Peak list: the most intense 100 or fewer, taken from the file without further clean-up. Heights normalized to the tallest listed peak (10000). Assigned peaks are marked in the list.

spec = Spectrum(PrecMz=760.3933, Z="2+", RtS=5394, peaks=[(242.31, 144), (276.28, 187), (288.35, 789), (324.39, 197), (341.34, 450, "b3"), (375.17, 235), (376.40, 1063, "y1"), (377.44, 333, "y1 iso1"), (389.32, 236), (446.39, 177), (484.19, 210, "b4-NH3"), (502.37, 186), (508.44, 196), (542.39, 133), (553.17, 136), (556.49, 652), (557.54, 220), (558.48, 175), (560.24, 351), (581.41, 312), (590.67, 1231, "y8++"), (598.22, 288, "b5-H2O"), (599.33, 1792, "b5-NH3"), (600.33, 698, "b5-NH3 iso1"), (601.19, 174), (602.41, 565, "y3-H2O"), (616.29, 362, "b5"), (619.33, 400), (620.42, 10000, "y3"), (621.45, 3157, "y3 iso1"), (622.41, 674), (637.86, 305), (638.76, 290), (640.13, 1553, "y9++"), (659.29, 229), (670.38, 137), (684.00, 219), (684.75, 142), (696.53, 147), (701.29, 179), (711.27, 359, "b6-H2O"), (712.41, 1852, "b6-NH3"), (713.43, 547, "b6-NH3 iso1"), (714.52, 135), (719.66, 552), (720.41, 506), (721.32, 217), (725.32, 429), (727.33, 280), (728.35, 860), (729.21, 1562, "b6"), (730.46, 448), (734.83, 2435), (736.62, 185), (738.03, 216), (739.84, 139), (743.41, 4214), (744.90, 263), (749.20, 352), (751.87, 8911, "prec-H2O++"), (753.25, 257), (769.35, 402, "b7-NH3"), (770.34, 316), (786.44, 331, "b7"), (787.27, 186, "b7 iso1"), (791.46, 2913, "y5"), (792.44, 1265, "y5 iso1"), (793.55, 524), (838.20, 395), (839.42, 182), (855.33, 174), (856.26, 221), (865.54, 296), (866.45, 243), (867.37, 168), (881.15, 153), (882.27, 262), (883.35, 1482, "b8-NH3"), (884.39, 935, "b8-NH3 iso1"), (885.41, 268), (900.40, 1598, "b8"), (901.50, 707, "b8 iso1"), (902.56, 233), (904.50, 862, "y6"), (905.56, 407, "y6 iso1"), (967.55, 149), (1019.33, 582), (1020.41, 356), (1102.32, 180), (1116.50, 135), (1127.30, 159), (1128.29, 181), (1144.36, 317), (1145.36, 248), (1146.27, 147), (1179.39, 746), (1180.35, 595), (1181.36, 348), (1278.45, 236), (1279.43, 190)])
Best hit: QLVC(+57.02)DLGNPM(+15.99)K(+229.16)
Assignment confidence: 90%
Alternative assignments: QLVC(+57.02)DLGNP(+15.99)MK(+229.16) (5%)
The doubt is over which residue is modified.
Modified residues: carbamidomethylation on C4, oxidation on M10 and a TMT 6/10/11-plex tag on K11
Error: -1.1 ppm
Bonds covered: 7 of 10
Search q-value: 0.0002
Species: Mus musculus
Precursor neutral mass: 1518.772 Da
Residues whose order the peaks leave open: Q1-L2, C4-D5, P9-M10

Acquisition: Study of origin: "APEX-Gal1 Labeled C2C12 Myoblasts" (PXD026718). Derived from Mus musculus. The sample: strain: C2C12; material: myoblast cells; treatment: APEX-galectin-1 proximity labeling; extract: streptavidin enrichment of biotinylated proteins. Digestion: trypsin. Instrument used: Orbitrap Fusion. Fragmentation used: CID. MS2 resolution: low (0.5 m/z tolerance).